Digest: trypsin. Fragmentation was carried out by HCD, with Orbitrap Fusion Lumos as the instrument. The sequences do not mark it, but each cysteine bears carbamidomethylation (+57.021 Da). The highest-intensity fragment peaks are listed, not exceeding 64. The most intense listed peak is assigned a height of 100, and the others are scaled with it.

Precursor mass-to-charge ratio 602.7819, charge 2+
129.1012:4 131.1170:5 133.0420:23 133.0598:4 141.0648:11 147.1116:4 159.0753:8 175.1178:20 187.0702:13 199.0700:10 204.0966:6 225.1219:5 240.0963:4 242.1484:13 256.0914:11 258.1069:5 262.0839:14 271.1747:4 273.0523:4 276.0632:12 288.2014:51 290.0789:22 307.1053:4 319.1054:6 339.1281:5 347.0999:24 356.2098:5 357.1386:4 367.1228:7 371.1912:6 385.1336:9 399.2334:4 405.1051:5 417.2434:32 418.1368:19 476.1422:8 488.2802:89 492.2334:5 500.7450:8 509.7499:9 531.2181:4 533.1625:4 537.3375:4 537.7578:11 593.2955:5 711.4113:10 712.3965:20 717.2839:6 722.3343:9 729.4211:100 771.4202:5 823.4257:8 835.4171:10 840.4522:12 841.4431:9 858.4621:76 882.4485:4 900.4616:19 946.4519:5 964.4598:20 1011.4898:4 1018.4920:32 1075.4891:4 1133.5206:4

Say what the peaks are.
175.12 y1 +R, 288.20 y2 +L, 417.24 y3 +E, 488.28 y4 +A, 729.42 y6 +QL, 858.46 y7 +E, 1018.49 y8 +C, 509.75 y8²⁺, 1133.52 y9 +D, 187.07 b2 +AD, 347.10 b3 +C, 476.14 b4 +E, 717.28 b6 +QL, 271.17 y2-NH3, 399.23 y3-H2O, 711.41 y6-H2O, 712.40 y6-NH3, 356.21 y6-H2O²⁺, 840.45 y7-H2O, 841.44 y7-NH3, 500.75 y8-H2O²⁺, 159.08 a2, 319.11 a3, 240.10 int. EQ-H2O, 242.15 int. QL, 258.11 int. EQ, 262.08 int. CE-CO, 276.06 int. DC, 290.08 int. CE, 371.19 int. EQL, 405.11 int. DCE, 418.14 int. CEQ, 531.22 int. CEQL, 533.16 int. DCEQ, 133.04 immonium C(cam)

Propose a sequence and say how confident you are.
1. ADCEQLAELR, secure, 99%

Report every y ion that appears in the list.
y1, y2, y3, y4, y6, y7, y8 and y9.